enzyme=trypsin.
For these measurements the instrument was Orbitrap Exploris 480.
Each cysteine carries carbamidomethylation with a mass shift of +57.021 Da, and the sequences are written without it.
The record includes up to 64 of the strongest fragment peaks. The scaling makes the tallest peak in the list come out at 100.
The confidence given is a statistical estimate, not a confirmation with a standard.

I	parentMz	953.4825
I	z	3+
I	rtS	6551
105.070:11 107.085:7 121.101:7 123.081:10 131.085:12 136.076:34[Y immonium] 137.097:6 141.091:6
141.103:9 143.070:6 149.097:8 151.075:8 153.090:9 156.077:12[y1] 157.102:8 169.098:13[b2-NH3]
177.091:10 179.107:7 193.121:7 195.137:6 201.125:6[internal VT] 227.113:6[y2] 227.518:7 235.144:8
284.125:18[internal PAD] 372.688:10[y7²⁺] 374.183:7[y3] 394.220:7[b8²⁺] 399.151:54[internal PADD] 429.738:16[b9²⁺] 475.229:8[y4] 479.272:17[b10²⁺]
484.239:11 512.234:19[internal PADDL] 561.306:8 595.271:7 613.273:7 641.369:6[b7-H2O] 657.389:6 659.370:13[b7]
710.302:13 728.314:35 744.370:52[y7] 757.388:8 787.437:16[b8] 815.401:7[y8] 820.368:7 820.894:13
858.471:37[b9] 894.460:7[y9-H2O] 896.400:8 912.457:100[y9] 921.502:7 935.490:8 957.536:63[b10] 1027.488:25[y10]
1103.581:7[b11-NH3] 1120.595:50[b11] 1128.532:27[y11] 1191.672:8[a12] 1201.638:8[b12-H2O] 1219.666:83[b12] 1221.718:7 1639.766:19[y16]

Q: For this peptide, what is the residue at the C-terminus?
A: H, that is, histidine.

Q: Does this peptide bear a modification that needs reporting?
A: None.

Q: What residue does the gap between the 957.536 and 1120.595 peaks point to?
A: The gap amounts to 163.059; the matching residue is tyrosine (Y) at residue mass 163.063.

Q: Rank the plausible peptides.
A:
  KGSVTSVQAVYVPADDLTDPAPATTFAH 0.99

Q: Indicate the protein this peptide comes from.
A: ATP synthase subunit beta, mitochondrial (ATP2, P00830), residues 334 to 361.